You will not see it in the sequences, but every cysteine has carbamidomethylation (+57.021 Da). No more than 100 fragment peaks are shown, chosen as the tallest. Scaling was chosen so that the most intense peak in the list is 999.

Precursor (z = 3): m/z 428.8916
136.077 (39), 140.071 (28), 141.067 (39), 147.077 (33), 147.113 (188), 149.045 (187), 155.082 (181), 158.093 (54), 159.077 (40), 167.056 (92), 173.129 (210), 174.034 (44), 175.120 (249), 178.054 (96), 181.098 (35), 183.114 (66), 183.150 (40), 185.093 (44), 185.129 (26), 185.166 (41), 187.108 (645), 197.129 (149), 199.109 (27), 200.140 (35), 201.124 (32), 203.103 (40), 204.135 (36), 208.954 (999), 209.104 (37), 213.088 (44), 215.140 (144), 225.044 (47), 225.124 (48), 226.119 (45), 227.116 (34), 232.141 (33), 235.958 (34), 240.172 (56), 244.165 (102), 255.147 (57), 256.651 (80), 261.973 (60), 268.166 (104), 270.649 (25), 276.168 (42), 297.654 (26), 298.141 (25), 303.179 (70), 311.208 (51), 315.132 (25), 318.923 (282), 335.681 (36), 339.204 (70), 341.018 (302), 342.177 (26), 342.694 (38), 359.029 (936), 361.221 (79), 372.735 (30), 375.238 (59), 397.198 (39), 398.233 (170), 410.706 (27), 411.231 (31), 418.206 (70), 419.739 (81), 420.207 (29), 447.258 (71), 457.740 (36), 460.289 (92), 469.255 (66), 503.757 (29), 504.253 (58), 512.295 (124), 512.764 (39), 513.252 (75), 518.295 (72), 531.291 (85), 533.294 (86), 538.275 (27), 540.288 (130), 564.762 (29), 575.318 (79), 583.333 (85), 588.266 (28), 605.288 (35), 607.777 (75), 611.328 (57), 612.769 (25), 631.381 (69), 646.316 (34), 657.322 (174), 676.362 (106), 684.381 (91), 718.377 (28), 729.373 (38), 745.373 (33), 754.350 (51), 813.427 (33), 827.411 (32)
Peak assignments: 175.120 y1 +R, 276.168 y2 +T, 375.238 y3 +V, 512.295 y4 +H, 256.651 y4 2+, 583.333 y5 +A, 684.381 y6 +T, 342.694 y6 2+, 813.427 y7 +E, 457.740 y8 2+ +T, 158.093 y1-NH3, 512.764 y9-H2O 2+, 513.252 y9-NH3 2+, 225.124 b2-H2O, 215.140 a2
Ranked matches:
  ELQTETAHVTR	90%
Precursor mass error: +4.7 ppm
Protein match: P-type Ca(2+) transporter (CHLRE_05g242350v5, A0A2K3DSH1)
Protein's organism: Chlamydomonas reinhardtii
Observed mass: 1283.653 Da
Stretches of unproven order: E1-Q3
Looks chimeric with: SRPQAATDVSVR [z=3] - 361.221 y3, 460.289 y4, 469.255 b4, 540.288 b5, 575.318 y5, 611.328 b6, 676.362 y6

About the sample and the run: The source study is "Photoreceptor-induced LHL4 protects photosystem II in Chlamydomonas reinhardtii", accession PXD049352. Species of origin: Chlamydomonas reinhardtii. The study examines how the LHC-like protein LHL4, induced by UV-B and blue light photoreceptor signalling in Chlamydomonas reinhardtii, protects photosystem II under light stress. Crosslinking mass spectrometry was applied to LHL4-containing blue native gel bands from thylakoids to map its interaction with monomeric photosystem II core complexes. Mildly lysed cells crosslinked with DMTMM, thylakoids purified and separated by BN-PAGE; LHL4 bands excised, re-crosslinked, in-gel digested; 180 min LC gradient, Orbitrap Exploris 480, stepped HCD, charge 3-8. The protein sample was treated with trypsin for digestion. Spectra from Orbitrap Exploris 480.